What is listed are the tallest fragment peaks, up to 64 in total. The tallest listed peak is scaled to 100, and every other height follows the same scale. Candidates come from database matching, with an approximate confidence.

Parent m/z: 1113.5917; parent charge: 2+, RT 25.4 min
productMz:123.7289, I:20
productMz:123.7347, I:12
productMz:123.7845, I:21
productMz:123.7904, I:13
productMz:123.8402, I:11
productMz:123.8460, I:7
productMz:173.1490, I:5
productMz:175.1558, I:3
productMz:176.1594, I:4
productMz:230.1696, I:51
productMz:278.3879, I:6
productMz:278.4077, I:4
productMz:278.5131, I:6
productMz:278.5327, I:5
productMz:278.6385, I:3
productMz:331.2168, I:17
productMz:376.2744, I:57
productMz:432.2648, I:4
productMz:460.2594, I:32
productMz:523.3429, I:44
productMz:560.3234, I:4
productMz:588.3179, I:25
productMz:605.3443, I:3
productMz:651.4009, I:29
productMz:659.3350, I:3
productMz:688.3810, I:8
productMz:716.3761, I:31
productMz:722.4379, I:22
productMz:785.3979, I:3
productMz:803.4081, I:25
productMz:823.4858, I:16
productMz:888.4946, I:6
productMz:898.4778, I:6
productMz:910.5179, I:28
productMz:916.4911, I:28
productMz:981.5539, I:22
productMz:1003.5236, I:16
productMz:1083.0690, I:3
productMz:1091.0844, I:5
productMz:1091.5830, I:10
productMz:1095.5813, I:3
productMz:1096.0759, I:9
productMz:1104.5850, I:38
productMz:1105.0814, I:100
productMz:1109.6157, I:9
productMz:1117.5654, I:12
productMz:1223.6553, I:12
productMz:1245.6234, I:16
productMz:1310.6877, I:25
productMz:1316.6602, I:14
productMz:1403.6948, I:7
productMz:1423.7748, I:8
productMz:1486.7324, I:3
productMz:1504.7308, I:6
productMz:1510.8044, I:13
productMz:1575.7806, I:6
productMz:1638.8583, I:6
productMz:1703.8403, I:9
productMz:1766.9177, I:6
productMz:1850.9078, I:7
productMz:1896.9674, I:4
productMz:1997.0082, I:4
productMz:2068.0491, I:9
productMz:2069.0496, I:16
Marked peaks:
| m/z | ion |
|---|---|
| 230.1696 | cleaved tag |
| 331.2168 | b1 |
| 376.2744 | y1 |
| 432.2648 | a2 |
| 460.2594 | b2 |
| 523.3429 | y2 |
| 560.3234 | a3 |
| 588.3179 | b3 |
| 651.4009 | y3 |
| 688.3810 | a4 |
| 716.3761 | b4 |
| 722.4379 | y4 |
| 785.3979 | b5-18 |
| 803.4081 | b5 |
| 823.4858 | y5 |
| 888.4946 | a6 |
| 898.4778 | b6-18 |
| 910.5179 | y6 |
| 916.4911 | b6 |
| 981.5539 | y7 |
| 1003.5236 | b7 |
| 1104.5850 | parent-18^2 |
| 1105.0814 | parent-17^2 |
| 1109.6157 | y8 |
| 1117.5654 | b8 |
| 1223.6553 | y9 |
| 1245.6234 | b9 |
| 1310.6877 | y10 |
| 1316.6602 | b10 |
| 1403.6948 | b11 |
| 1423.7748 | y11 |
| 1486.7324 | b12-18 |
| 1504.7308 | b12 |
| 1510.8044 | y12 |
| 1575.7806 | b13 |
| 1638.8583 | y13 |
| 1703.8403 | b14 |
| 1766.9177 | y14 |
| 1850.9078 | b15 |
Candidates, best first:
* (tmt)-TEQQSLSNQASTAQFK(tmt), 99%
Modifications: a TMT 6/10/11-plex tag on the N-terminus and a TMT 6/10/11-plex tag on K16
Formula: C89[13C]8H158N24[15N]2O33
Theoretical neutral mass: 2225.1694 Da
Precursor error: -0.2 ppm
Explained intensity: 80%
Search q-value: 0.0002
Protein match: Flagellar motor switch protein FliN (fliN, A0A6P1ZJV5)
Stretches of unproven order: none

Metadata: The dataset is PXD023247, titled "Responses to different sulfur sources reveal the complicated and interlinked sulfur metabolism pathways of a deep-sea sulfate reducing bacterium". Source species: Oceanidesulfovibrio marinus. The sample: run type: fraction series; strain: CS1; material: cells. Digestion was done with trypsin. The measurements used Q Exactive Plus as the mass spectrometer and HCD for fragmentation.